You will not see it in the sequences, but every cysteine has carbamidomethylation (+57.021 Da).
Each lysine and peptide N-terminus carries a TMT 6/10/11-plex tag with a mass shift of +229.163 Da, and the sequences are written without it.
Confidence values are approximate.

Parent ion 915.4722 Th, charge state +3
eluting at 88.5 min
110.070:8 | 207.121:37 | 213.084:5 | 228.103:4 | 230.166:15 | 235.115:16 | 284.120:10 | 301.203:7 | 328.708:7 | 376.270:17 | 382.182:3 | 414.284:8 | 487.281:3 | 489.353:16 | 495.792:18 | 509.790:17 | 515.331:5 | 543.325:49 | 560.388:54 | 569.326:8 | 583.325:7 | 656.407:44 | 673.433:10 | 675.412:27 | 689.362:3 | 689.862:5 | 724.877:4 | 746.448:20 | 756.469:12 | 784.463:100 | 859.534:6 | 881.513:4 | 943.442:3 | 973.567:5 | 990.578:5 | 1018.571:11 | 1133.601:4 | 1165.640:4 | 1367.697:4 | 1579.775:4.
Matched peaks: y1 +K at 376.270, y2 +L at 489.353, y3 +A at 560.388, y4 +N[Deamidated] at 675.412, y5 +A at 746.448, y6 +L at 859.534, y7 +N at 973.567, y8 +C at 1133.601, y10 +AY at 1367.697, y12 +PD at 1579.775, b1 +A at 301.203, b2 +I at 414.284, b3 +E at 543.325, b4 +L at 656.407, b5 +Q at 784.463, b6 +P at 881.513, b7 +H at 1018.571, b7(2+) at 509.790, b8 +F at 1165.640, b8(2+) at 583.325, b10(2+) +PD at 689.362, b11(2+) +A at 724.877, b14(2+) +YCN at 943.442, a3 at 515.331, a5 at 756.469, a7 at 990.578, int PH-CO at 207.121, int PD at 213.084, int PH at 235.115, int PDA at 284.120, int PHF at 382.182, H immonium at 110.070, cleaved tag at 230.166, b10(2+) iso1 at 689.862
Possible peptides: {"AIELQPHFPDAYCNLAN[Deamidated]ALK": 0.99}
PTMs: deamidation on N17
Chemical formula: C119[13C]8H196N28[15N]2O35S
Error: -16.8 ppm
Source protein: UDP-N-acetylglucosamine--peptide N-acetylglucosaminyltransferase 110 kDa subunit (Ogt, Q8CGY8)
Protein's organism: Mus musculus
Precursor neutral mass: 2743.395 Da

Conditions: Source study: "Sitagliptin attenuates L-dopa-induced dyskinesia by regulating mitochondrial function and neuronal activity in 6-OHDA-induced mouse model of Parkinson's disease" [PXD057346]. The sample analysed here came from Mus musculus. Sample details: run type: fraction series; material: striatum; mixed conditions: vehicle + L-dopa and sitagliptin + L-dopa; fraction: fraction 03. Proteins were proteolysed with trypsin. The instrument was Orbitrap Exploris 240, and the fragmentation method was HCD.